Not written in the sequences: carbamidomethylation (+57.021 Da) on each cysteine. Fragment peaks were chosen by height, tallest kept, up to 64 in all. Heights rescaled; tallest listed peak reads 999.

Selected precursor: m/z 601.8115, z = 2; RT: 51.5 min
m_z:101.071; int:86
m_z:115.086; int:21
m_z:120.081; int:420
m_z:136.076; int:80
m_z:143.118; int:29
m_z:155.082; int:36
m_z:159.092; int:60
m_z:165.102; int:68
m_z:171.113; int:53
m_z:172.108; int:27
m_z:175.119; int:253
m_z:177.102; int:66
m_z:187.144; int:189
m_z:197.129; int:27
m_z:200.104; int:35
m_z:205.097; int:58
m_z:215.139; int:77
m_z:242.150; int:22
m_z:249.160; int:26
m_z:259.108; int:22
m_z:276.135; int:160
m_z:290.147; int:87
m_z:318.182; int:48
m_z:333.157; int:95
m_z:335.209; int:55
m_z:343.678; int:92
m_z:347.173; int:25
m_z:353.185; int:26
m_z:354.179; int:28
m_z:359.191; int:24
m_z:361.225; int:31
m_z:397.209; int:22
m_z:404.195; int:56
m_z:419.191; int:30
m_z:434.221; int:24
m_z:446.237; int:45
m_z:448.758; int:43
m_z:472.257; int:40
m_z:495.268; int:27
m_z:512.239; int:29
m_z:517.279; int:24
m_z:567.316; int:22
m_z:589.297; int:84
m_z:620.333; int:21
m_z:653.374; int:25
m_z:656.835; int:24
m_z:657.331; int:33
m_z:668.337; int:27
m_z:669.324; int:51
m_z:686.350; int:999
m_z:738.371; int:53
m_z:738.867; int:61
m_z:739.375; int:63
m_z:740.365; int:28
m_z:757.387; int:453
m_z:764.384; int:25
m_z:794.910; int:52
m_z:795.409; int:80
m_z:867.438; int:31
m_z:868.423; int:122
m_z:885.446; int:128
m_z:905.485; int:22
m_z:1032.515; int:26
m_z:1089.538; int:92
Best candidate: LGFQAPGLEDR
Certainty: 99%
Calculated mass: 1201.6091 Da | Mass error: -0.6 ppm | Matched intensity: 76% | Backbone bonds with an ion: 9 of 10 | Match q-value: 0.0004 | Species: Zalophus californianus | Measured neutral mass: 1201.608 Da
Fragment annotation: immonium Q = 101.071; immonium F = 120.081; a2 = 143.118; int PG = 155.082; b2 = 171.113; int QA-28 = 172.108; y1 = 175.119; int GF-28 = 177.102; int QA = 200.104; int GF = 205.097; int FQ = 276.135; y2 = 290.147; b3 = 318.182; int GFQ = 333.157; y6^2 = 343.678; int FQA = 347.173; int QAPG = 354.179; int PGLE = 397.209; int GFQA = 404.195; y3 = 419.191; y8-18^2 = 434.221; b4 = 446.237; int PGLED = 512.239; b5 = 517.279; y5 = 589.297; y6-18 = 668.337; y6-17 = 669.324; y6 = 686.350; y7-18 = 739.375; y7-17 = 740.365; y7 = 757.387; y8-18 = 867.438; y8-17 = 868.423; y8 = 885.446; y9 = 1032.515; y10 = 1089.538

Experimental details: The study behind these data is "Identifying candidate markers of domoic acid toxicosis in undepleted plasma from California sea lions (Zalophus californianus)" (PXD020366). The sample was prepared from Zalophus californianus. Re-analysis of undepleted plasma from California sea lions with or without chronic domoic acid toxicosis, to find candidate protein markers of the disease. 31 plasma samples (14 with toxicosis, 17 without) were analysed in randomized order by label-free shotgun proteomics, with a pooled sample as technical replicate. The sample: material: plasma, undepleted. The enzyme used for digestion was trypsin. MS/MS acquired on Orbitrap Fusion Lumos.